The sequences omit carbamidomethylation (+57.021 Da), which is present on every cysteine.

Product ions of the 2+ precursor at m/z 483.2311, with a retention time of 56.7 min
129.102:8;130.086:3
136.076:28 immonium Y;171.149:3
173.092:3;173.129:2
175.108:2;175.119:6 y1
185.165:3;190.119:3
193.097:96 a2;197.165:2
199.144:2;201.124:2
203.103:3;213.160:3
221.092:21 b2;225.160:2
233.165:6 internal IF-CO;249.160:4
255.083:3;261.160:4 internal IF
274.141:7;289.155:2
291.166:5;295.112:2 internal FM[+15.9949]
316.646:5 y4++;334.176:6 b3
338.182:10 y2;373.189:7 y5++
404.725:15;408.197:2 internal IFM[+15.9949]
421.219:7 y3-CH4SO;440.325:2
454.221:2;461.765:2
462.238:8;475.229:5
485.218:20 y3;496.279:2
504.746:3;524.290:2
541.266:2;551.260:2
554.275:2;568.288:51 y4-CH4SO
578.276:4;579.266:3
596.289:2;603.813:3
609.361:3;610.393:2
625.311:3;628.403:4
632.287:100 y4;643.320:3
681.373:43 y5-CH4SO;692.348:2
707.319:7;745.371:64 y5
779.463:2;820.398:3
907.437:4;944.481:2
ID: GYIFM[+15.9949]YR
Certainty: almost certain
Calculated mass: 964.4477 Da
Precursor mass error: -0.0 ppm
Matched intensity: 76%
Measured neutral mass: 964.448 Da
Order taken from the database: G1-Y2
Further peaks fit a co-eluting peptide: KIVVTSLEM[+15.9949]FHK (3+, m/z 483.27): 440.325 -> b4; 578.276 -> y4; 628.403 -> b6; 707.319 -> y5; 820.398 -> y6; 907.437 -> y7

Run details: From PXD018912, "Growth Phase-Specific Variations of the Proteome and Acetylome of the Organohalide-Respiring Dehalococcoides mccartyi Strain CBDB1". Species of origin: Dehalococcoides mccartyi CBDB1. Sample conditions: strain: CBDB1; material: cells; medium: carbonate-buffered synthetic medium with acetate, hydrogen and 1,2,3-trichlorobenzene. Digested with trypsin.